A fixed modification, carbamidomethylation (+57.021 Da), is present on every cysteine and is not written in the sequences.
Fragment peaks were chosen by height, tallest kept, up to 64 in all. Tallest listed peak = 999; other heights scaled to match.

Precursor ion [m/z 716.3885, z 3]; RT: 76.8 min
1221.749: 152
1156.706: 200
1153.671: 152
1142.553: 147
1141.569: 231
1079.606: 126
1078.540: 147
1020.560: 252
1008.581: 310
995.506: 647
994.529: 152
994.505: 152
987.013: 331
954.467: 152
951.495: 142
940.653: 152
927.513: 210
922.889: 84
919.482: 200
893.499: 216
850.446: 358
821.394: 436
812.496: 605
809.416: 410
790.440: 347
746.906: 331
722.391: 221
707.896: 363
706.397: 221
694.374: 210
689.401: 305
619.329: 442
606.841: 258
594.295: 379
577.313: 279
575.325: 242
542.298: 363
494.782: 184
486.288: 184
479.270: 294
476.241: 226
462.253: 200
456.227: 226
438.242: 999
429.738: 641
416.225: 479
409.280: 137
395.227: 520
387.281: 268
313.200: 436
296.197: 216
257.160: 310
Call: RGVPPPTTSLFGSQFLTWR, near certain
Mods: none
Formula: C100H151N27O26
Precursor error: +5.3 ppm
Intensity explained: 29%
Neutral mass: 2146.144 Da
Interpreted peaks: {"313.200": "b3", "438.242": "b9-H2O++", "462.253": "y3", "494.782": "b10-H2O++", "575.325": "y4", "577.313": "b11++", "619.329": "y10-NH3++", "722.391": "y5", "850.446": "y6", "893.499": "b9", "919.482": "y7-H2O", "987.013": "b18++", "994.505": "y8", "1141.569": "y9"}

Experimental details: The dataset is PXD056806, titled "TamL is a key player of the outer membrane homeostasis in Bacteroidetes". The material is from Flavobacterium johnsoniae. The sample: medium: CYE medium. The proteins underwent trypsin digestion. The mass spectrometer used for acquisition was timsTOF Pro.